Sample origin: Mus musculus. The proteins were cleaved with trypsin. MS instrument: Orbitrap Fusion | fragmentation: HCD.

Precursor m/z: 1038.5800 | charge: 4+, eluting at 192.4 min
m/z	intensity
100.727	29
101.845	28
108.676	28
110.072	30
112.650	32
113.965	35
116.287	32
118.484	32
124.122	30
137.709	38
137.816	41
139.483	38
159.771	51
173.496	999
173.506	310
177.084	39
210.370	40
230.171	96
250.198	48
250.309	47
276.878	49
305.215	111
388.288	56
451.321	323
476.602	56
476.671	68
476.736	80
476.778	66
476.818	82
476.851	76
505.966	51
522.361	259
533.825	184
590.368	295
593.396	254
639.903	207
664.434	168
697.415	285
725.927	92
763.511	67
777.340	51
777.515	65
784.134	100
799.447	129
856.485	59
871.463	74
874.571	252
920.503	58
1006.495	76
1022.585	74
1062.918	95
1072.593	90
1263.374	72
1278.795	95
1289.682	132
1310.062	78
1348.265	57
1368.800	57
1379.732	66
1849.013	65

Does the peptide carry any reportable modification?
Yes, the peptide carries a TMTpro tag on the N-terminus, a TMTpro tag on K1, deamidation on N7, oxidation on M9, a TMTpro tag on K14, carbamidomethylation on C21 and a TMTpro tag on K27.

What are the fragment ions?
451.32 = y1 | 522.36 = y2 | 593.40 = y3 | 664.43 = y4 | 777.52 = y5 | 874.57 = y6 | 533.83 = b4^2+ | 590.37 = b5^2+ | 1278.80 = b6 | 639.90 = b6^2+ | 697.42 = b7^2+ | 725.93 = b8^2+ | 799.45 = b9^2+ | 920.50 = b11^2+ | 1022.59 = parent-CH4SO^4+ | 305.22 = cleaved tag

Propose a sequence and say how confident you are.
* (+304.21)-K(+304.21)AEEIVN(+0.98)GM(+15.99)IEAAK(+304.21)PVYTQDC(+57.02)PLAAAK(+304.21): 99%

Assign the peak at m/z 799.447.
m/z 799.447 represents b9^2+, namely the first 9 residues (KAEEIVNGM), charge 2+.

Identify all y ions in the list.
y1, y2, y3, y4, y5 and y6.

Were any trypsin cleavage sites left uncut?
1 found, after K1.

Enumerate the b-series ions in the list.
b4, b5, b6, b7, b8, b9 and b11.